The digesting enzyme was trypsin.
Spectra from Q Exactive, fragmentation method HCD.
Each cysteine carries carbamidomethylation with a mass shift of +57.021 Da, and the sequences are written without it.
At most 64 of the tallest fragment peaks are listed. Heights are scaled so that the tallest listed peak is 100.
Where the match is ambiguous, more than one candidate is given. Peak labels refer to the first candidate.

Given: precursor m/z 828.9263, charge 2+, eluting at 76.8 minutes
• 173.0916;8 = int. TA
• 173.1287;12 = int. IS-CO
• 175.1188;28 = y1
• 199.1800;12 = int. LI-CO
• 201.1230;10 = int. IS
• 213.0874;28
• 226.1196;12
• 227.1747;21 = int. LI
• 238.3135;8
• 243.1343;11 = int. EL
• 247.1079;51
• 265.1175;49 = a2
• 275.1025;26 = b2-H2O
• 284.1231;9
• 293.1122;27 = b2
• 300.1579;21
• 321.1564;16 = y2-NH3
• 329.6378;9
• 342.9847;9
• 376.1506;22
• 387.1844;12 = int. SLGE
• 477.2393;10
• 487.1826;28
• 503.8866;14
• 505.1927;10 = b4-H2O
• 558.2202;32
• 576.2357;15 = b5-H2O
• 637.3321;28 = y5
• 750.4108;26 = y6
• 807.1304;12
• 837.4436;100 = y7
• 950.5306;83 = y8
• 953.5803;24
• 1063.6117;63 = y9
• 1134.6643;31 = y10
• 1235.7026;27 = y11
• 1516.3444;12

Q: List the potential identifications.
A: EYETALISLGELYR (very high)

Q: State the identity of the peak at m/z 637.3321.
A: m/z 637.3321 is assigned as y5, that is, the last 5 residues (GELYR), charge 1+.

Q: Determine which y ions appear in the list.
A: y1, y5, y6, y7, y8, y9, y10 and y11.

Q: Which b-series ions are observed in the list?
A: b2.